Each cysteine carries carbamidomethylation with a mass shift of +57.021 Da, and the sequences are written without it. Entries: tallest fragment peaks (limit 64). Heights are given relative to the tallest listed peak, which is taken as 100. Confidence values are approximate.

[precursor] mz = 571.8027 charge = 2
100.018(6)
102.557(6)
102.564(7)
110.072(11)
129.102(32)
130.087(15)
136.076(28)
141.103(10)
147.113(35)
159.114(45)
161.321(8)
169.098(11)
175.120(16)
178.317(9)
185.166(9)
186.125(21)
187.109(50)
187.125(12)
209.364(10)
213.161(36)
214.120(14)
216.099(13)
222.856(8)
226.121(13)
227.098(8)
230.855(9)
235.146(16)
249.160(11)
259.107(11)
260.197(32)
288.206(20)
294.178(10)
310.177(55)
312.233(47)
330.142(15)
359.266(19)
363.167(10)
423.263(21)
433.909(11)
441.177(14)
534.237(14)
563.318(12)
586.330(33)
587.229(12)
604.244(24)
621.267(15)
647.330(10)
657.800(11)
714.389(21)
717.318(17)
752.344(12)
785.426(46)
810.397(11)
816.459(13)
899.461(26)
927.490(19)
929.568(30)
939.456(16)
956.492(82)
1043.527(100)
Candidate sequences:
#1 VSGNAQYIYK	99%
Matched intensity: 53%
Observed mass: 1141.591 Da
Stretches of unproven order: none
Peak labels: 129.102 y1-H2O | 130.087 y1-NH3 | 136.076 imm Y | 147.113 y1 | 159.114 a2 | 169.098 b2-H2O | 187.109 b2 | 226.121 b3-H2O | 259.107 int. SGN | 310.177 y2 | 330.142 int. SGNA | 363.167 int. AQY | 423.263 y3 | 586.330 y4 | 714.389 y5 | 785.426 y6 | 899.461 y7 | 939.456 y8-NH3 | 956.492 y8 | 1043.527 y9

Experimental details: Digestion of the proteins employed trypsin. Fragmentation: HCD; instrument: Orbitrap Fusion Lumos.